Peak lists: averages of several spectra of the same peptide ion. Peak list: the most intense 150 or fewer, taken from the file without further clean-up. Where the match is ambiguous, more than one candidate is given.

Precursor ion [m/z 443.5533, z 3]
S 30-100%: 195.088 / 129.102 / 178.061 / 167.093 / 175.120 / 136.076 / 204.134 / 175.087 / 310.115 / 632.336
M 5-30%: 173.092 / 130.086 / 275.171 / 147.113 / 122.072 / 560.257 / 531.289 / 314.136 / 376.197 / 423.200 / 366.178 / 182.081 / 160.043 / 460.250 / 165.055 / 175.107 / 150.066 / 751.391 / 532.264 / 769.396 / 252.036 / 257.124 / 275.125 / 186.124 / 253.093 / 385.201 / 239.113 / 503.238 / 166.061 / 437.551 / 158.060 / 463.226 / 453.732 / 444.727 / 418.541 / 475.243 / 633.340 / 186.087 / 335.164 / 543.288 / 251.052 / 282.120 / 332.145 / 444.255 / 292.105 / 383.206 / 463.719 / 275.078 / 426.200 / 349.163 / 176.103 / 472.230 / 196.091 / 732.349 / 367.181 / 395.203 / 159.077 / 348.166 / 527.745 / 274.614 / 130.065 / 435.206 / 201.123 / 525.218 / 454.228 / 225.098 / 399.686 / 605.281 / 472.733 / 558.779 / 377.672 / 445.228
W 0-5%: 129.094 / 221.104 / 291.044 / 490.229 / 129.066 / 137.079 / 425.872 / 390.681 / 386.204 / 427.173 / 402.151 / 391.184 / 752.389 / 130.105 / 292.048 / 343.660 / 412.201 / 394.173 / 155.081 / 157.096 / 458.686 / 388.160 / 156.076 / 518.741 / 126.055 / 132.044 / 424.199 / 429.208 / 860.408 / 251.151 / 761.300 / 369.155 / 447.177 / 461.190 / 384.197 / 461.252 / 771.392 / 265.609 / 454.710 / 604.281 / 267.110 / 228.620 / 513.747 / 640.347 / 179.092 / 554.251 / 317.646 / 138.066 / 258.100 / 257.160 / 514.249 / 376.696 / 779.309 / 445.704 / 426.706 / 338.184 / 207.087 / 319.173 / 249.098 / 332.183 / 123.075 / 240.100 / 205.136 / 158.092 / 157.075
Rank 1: GHDIHHTAGQAGK (prob. 0.99)
Modifications: none
Elemental formula: C55H85N21O18
Backbone bonds with an ion: 11 of 12
Source protein: Suprabasin (SBSN, Q6UWP8)
Taxon: Homo sapiens
Fragment ions: 147.113 y1+ +K, 204.134 y2+ +G, 275.171 y3+ +A, 460.250 y5+ +GQ, 531.289 y6+ +A, 632.336 y7+ +T, 769.396 y8+ +H, 385.201 y8++, 453.732 y9++ +H, 195.088 b2+ +GH, 310.115 b3+ +D, 423.200 b4+ +I, 560.257 b5+ +H, 349.163 b6++ +H, 399.686 b7++ +T, 435.206 b8++ +A, 463.719 b9++ +G, 527.745 b10++ +Q, 129.102 y1-H2O+, 130.086 y1-NH3+, 186.124 y2-H2O+, 257.160 y3-H2O+, 751.391 y8-H2O+, 376.197 y8-H2O++, 558.779 y11-H2O++, 292.105 b3-H2O+, 390.681 b7-H2O++, 426.200 b8-H2O++, 454.710 b9-H2O++, 518.741 b10-H2O++, 167.093 a2+, 282.120 a3+, 395.203 a4+, 532.264 a5+, 437.551 precursor-H2O+++, 129.066 int. AG, 155.081 int. TA-H2O, 158.092 int. GQ-CO, 173.092 int. TA, 186.087 int. GQ, 221.104 int. HT-H2O, 225.098 int. HD-CO, 239.113 int. HT, 251.151 int. IH, 253.093 int. HD, 257.124 int. AGQ, 275.125 int. HH, 366.178 int. HDI, 503.238 int. HDIH, 130.105 y1-H2O+ isotope, 196.091 b2+ isotope, 205.136 y2+ isotope, 367.181 int. HDI isotope, 376.696 y8-H2O++ isotope, 391.184 b7-H2O++ isotope, 424.199 b4+ isotope, 426.706 b8-H2O++ isotope, 454.228 y9++ isotope, 461.252 y5+ isotope, 633.340 y7+ isotope, 752.389 y8-H2O+ isotope

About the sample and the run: The origin of the sample is Homo sapiens. Fragmentation | HCD.